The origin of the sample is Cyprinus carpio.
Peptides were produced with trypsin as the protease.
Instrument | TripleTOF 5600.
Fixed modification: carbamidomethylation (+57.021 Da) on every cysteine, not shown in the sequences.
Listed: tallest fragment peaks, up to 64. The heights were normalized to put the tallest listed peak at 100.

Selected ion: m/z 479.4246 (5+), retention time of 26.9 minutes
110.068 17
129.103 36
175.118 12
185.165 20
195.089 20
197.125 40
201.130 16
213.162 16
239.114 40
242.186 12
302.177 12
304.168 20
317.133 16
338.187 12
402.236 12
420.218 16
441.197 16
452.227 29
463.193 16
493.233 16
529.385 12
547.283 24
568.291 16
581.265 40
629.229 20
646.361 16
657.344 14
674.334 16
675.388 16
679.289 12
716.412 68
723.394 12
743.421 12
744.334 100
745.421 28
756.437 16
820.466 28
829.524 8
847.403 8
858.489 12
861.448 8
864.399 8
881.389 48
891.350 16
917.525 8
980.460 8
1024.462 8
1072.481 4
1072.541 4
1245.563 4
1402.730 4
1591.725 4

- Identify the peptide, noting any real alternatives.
  THM[Oxidation]QDLKDVTNNVHYENYR, high

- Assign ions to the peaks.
  y5+ = 744.334; y6+ = 881.389; y4+ = 581.265; b2+ = 239.114; y3+ = 452.227; b5+ = 629.229; y6++ = 441.197; b8++ = 493.233; y2+ = 338.187; y1+ = 175.118; y7+ = 980.460